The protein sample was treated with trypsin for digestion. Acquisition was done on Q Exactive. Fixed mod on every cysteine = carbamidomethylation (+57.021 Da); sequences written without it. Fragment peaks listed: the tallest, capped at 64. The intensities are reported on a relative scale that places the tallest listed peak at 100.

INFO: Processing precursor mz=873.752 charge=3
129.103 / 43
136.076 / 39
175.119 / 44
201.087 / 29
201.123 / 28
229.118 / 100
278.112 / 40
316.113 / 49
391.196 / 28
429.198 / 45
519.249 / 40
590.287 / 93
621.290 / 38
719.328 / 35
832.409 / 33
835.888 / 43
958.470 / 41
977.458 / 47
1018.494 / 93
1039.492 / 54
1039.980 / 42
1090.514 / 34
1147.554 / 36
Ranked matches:
1. LDEALYNIQFEQHWLEAQTDR, probability 99%
Chemical formula: C117H171N31O38
Calculated mass: 2618.2401 Da
Matched intensity: 74%
Bonds covered: 10 of 20
Protein match: Transmembrane emp24 domain-containing protein (SHCRBa_044_D02_R_50, A0A059Q2L3)
Location: 147-167
Peak annotations:
m/z 175.119: y1+
m/z 391.196: y3+
m/z 519.249: y4+
m/z 590.287: y5+
m/z 719.328: y6+
m/z 832.409: y7+
m/z 1018.494: y8+
m/z 1039.492: y16++
m/z 229.118: b2+
m/z 429.198: b4+
m/z 835.888: y13-NH3++
m/z 201.123: a2+
m/z 201.087: int(EA)
m/z 278.112: int(YN)
m/z 316.113: int(DEA)
m/z 136.076: Y immonium